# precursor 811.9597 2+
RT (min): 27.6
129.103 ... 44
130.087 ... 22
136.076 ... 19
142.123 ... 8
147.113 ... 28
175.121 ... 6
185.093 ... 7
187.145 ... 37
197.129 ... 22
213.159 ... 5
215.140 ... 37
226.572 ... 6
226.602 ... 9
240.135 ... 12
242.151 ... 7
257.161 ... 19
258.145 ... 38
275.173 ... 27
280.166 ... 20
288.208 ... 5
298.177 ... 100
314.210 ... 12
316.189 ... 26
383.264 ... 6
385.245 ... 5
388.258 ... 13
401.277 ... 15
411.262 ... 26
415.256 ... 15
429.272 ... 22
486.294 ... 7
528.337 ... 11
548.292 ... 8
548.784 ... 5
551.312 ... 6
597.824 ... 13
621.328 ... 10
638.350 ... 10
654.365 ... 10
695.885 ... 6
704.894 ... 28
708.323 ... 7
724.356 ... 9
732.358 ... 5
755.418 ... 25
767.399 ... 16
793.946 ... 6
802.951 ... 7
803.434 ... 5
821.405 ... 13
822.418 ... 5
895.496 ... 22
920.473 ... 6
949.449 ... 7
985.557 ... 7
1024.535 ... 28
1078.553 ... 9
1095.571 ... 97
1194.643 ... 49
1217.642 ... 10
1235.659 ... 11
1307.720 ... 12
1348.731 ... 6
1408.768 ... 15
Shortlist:
#1 ITTLVAEKESYIQK, 99%
PTMs: none; Formula: C73H123N17O24; Calculated monoisotopic mass: 1621.8927 Da; Precursor mass error: +7.5 ppm; Bond coverage: 13 of 13; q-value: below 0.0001; Measured neutral mass: 1621.905 Da; Residues the ladder does not order: none
Interpreted peaks: 298.177 = b(3)-H2O; 1095.571 = y(9); 1194.643 = y(10); 129.103 = y(1)-H2O; 258.145 = y(2)-NH3; 187.145 = a(2); 215.140 = b(2); 704.894 = y(12)++; 147.113 = y(1); 1024.535 = y(8); 275.173 = y(2); 316.189 = b(3); 411.262 = b(4)-H2O; 755.418 = y(13)++; 895.496 = y(7); 197.129 = b(2)-H2O; 130.087 = y(1)-NH3; 429.272 = b(4); 136.076 = immonium Y; 257.161 = y(2)-H2O; 767.399 = y(6); 401.277 = a(4); 415.256 = int. TTLV; 1408.768 = y(12); 597.824 = y(10)++; 388.258 = y(3); 1307.720 = y(11); 314.210 = int. TLV; 528.337 = b(5); 1235.659 = b(11); 654.365 = y(11)++; 621.328 = y(5)-NH3; 638.350 = y(5); 1217.642 = b(11)-H2O; 1078.553 = y(9)-NH3; 548.292 = y(9)++; 242.151 = int. IQ; 985.557 = b(9); 802.951 = p-H2O++; 551.312 = y(4); 695.885 = y(12)-H2O++; 1348.731 = b(12); 385.245 = int. TLVA; 803.434 = p-NH3++; 213.159 = int. LV

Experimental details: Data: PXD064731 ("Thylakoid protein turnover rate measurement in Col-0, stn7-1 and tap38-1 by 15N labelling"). The material is from Arabidopsis thaliana. The proteins underwent trypsin digestion. Fragmentation: HCD; instrument: Orbitrap Exploris 240.